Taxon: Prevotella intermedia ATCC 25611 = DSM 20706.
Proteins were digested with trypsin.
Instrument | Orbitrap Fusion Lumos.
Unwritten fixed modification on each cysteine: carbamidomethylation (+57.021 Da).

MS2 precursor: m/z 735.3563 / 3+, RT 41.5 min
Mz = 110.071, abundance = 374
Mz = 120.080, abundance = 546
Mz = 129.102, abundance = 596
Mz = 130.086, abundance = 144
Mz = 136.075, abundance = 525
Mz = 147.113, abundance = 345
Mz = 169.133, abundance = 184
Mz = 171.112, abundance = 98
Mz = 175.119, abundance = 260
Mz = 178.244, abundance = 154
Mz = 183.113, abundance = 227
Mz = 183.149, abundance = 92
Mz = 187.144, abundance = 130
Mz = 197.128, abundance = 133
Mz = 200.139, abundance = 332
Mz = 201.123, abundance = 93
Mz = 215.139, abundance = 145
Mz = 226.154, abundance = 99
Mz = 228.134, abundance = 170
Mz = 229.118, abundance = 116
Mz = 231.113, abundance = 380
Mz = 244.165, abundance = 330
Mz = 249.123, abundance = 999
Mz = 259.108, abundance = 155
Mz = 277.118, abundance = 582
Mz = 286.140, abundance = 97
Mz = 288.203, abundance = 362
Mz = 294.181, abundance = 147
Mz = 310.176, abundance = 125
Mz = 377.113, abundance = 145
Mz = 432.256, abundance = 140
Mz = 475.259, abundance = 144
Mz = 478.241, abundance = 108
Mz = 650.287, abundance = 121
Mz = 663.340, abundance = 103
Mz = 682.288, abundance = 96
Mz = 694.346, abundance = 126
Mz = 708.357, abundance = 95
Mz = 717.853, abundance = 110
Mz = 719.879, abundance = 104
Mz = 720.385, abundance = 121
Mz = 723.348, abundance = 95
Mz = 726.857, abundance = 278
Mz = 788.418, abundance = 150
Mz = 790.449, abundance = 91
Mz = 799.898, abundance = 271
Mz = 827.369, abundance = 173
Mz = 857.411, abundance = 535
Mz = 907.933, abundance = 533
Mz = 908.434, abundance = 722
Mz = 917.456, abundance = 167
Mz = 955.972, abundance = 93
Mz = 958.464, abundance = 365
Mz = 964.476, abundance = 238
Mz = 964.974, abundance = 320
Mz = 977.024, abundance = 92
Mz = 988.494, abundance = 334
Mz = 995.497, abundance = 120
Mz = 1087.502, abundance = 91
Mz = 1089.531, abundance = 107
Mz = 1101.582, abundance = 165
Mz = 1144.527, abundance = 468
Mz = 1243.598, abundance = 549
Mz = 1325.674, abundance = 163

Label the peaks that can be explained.
- y1 +K, 147.113
- y2 +P, 244.165
- y7, 788.418
- y8 +E, 917.456
- y9 +A, 988.494
- y10 +L, 1101.582
- y12 +SH, 1325.674
- y12²⁺, 663.340
- y13²⁺ +L, 719.879
- y14²⁺ +C, 799.898
- y15²⁺ +D, 857.411
- y16²⁺ +T, 907.933
- y17²⁺ +I, 964.476
- b2 +EF, 277.118
- y1-H2O, 129.102
- y1-NH3, 130.086
- y2-H2O, 226.154
- y4-NH3²⁺, 229.118
- y17-NH3²⁺, 955.972
- b2-H2O, 259.108
- a2, 249.123
- internal LS-H2O, 183.113
- internal IT-CO, 187.144
- internal IT-H2O, 197.128
- internal LS, 201.123
- internal IT, 215.139
- internal TDC, 377.113
- imm. H, 110.071
- imm. F, 120.080
- y13²⁺ iso1, 720.385
- y16²⁺ iso1, 908.434
- y17²⁺ iso1, 964.974

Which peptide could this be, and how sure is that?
{"EFITDCLSHLAEEGKETPK": "99%"}
Probably co-isolated: QVVGETYFDLSGR, 2+, precursor 735.86. Ions: y1 175.119, b2 228.134, y4 432.256, y8 958.464, y9 1087.502, y10 1144.527, y11 1243.598